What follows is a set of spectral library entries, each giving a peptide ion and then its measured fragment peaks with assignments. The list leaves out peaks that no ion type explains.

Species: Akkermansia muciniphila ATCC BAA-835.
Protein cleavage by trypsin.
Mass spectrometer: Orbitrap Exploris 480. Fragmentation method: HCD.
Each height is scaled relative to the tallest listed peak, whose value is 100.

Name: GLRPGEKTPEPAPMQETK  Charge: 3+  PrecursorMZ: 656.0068
• 101.0711   9 immonium Q
• 129.1022   31 y1-H2O
• 130.0867   7 y1-NH3
• 141.1020   9 int(PA-CO)
• 147.1127   21 y1
• 169.0971   13 int(PA)
• 199.1073   18 int(TP)
• 227.1022   24 int(PE)
• 248.1601   14 y2
• 297.1560   7 b6-NH3 2+
• 327.2125   14 b3
• 367.1796   12 y6 2+
• 420.2416   25 b8 2+
• 451.2257   32 y8 2+
• 524.2817   17 b10-H2O 2+
• 533.2872   27 b10 2+
• 564.2733   13 y10 2+
• 610.3294   17 b6
• 617.3325   12 b12 2+
• 650.0009   23 p-H2O 3+
• 733.3532   60 y6
• 738.4261   34 b7
• 804.3947   10 y7
• 821.4633   17 b8-H2O
• 839.4756   37 b8
• 859.9305   9 b16 2+
• 901.4448   100 y8
• 1030.4850   6 y9
• 1065.5667   14 b10
• 1127.5355   26 y10
Conf.: firm, 99%

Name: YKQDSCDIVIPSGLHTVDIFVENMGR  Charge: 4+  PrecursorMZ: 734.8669
• 102.0556   4 immonium E
• 110.0712   7 immonium H
• 120.0807   18 immonium F
• 136.0754   7 immonium Y
• 175.1202   4 y1
• 292.1677   3 b2
• 355.1947   5 int(IPSG)
• 363.1843   3 y3
• 420.6631   5 b7 2+
• 477.2179   17 y4
• 492.2578   8 int(PSGLH)
• 526.7446   4 b9 2+
• 606.2654   26 y5
• 700.3449   5 y12-H2O 2+
• 705.3378   20 y6
• 709.3513   8 y12 2+
• 794.4131   4 y14 2+
• 837.9252   7 y15 2+
• 840.3160   20 b7
• 852.4006   14 y7
• 877.4365   17 y16-H2O 2+
• 886.4450   100 y16 2+
• 933.9938   4 y17-H2O 2+
• 942.9857   14 y17 2+
• 953.4023   34 b8
• 965.4810   8 y8
• 986.4779   5 b18 2+
• 1052.4711   39 b9
• 1080.5123   12 y9
• 1165.5623   7 b10
• 1179.5880   9 y10
• 1280.6290   16 y11
• 1417.6902   6 y12
Conf.: firm, 99%

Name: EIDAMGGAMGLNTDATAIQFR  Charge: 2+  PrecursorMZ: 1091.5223
• 104.0532   12 immonium M
• 120.0811   11 immonium F
• 175.1191   38 y1
• 215.1402   22 a2
• 322.1893   16 y2
• 340.1503   31 b3-H2O
• 358.1606   18 b3
• 411.1861   34 b4-H2O
• 429.1989   39 b4
• 431.1974   12 int(IDAM)
• 450.2463   52 y3
• 563.3339   21 y4
• 634.3663   20 y5
• 656.2621   21 b7-H2O
• 727.3101   20 b8-H2O
• 735.4103   25 y6
• 745.3155   21 b8
• 806.4594   39 y7
• 921.4780   21 y8
• 1022.5164   83 y9
• 1119.5625   12 y10-NH3
• 1136.5714   81 y10
• 1249.6534   42 y11
• 1289.6654   12 y12-NH3
• 1306.6768   100 y12
• 1437.7225   58 y13
• 1508.7612   18 y14
• 1565.7781   22 y15
• 1622.8020   48 y16
Conf.: firm, 99%